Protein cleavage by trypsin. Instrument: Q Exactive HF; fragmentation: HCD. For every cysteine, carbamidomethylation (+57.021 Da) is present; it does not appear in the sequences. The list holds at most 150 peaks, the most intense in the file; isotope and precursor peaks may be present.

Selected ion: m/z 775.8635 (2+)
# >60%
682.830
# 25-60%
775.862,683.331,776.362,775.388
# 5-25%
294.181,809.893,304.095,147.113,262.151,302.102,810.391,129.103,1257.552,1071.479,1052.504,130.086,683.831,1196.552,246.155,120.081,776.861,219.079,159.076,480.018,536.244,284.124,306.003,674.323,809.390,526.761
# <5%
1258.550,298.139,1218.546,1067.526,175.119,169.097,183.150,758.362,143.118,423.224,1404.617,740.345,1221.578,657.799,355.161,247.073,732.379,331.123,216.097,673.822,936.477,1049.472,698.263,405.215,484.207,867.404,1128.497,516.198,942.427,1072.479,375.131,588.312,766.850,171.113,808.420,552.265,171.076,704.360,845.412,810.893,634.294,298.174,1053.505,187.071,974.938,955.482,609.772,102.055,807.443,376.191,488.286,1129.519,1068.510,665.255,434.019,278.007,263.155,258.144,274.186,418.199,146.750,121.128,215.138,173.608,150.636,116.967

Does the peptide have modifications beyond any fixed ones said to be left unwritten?
Modifications to report: none.

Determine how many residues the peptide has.
Its length is 13 residues.

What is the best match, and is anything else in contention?
ADPAEMERVEEFK
Confidence in the match: 99%
Alternatives: none

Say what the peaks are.
102.055 = imm(E) | 120.081 = imm(F) | 129.103 = y1-H2O+ | 130.086 = y1-NH3+ | 147.113 = y1+ | 159.076 = a2+ | 169.097 = internal-PA | 187.071 = b2+ | 284.124 = b3+ | 294.181 = y2+ | 298.139 = internal-PAE | 355.161 = b4+ | 405.215 = y3-H2O+ | 423.224 = y3+ | 484.207 = b5+ | 552.265 = y4+ | 634.294 = y10++ | 673.822 = y11-H2O++ | 674.323 = y11-NH3++ | 682.830 = y11++ | 683.331 = y11++ 13C | 683.831 = y11++ 13C2 | 740.345 = y12++ | 766.850 = p-H2O++ | 775.862 = p++ | 776.362 = p++ 13C | 776.861 = p++ 13C2 | 807.443 = y6+ | 936.477 = y7+ | 1067.526 = y8+ | 1128.497 = b10+ | 1196.552 = y9+ | 1257.552 = b11+ | 1258.550 = b11+ 13C | 1404.617 = b12+